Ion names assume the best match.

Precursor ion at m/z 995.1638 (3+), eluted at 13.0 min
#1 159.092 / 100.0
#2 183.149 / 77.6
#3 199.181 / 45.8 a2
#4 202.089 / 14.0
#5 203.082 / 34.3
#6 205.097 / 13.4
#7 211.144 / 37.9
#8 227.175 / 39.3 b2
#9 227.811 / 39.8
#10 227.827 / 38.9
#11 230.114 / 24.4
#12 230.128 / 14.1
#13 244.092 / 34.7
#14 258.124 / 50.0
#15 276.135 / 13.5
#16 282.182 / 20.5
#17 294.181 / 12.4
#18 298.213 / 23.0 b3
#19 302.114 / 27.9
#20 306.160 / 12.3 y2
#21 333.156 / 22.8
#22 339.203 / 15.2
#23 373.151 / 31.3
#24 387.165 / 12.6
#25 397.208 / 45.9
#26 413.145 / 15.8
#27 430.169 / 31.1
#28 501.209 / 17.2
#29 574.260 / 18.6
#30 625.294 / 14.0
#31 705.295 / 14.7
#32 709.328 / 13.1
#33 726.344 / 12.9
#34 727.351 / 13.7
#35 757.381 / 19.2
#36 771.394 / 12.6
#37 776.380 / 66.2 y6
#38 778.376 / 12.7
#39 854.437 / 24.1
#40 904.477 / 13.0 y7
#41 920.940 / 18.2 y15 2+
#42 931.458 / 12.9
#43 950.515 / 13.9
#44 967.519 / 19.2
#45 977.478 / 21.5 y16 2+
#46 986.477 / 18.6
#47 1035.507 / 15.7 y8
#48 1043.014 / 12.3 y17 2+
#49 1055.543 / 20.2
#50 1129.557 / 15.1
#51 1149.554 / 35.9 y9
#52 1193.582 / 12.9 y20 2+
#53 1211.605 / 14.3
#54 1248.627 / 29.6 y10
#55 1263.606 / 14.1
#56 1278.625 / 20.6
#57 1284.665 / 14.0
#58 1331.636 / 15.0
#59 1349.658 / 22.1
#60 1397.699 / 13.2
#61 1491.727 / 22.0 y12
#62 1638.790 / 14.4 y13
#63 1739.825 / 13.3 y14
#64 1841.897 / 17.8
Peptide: LLAATQETAMLTTFNEVNMKPIMEMR 0.99
Mods: none; Calculated mass: 2982.4687 Da; Bonds covered: 15 of 25; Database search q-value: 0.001; Neutral mass: 2982.470 Da; Stretches of unproven order: A4-Q6, E7-A9, N15-E16, P21-E24, M25-R26

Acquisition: The proteins had been digested by trypsin. MS used: Orbitrap Exploris 240.